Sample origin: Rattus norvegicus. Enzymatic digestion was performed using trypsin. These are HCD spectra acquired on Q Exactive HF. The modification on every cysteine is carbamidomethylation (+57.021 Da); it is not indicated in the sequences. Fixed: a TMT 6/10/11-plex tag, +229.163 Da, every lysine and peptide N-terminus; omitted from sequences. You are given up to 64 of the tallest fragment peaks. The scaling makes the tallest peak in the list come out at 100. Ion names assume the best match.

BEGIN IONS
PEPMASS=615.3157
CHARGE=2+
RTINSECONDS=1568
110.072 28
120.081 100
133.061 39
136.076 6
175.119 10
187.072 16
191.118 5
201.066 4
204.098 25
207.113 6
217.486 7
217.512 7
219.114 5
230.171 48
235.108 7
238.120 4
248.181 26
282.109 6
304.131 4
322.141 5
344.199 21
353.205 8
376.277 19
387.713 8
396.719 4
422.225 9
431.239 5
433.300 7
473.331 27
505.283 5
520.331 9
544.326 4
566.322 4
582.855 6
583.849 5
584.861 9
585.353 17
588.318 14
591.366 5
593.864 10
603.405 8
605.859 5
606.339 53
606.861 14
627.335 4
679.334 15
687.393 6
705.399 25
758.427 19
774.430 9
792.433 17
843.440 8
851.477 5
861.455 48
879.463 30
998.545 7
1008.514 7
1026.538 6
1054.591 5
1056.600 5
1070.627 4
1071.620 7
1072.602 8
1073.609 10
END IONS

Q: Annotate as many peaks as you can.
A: y1+ +N 133.061, y2+ +A 204.098, b3+ +SST 505.283, b5+ +TV 705.399, b6+ +S 792.433, b7+ +S 879.463, b8+ +F 1026.538, y2-NH3+ 187.072, b4-H2O+ 588.318, b5-H2O+ 687.393, b7-H2O+ 861.455, b8-H2O+ 1008.514, a8+ 998.545, int FA-CO 191.118, int SF-CO 207.113, int FA 219.114, int SF 235.108, int SSF-H2O 304.131, int SSF 322.141, imm. F 120.081, cleaved tag 230.171

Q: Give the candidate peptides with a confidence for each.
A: SSTTVSSFAN [0.99]

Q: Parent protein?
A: Cullin-4B (Cul4b, A6JMK5), residues 237 to 246.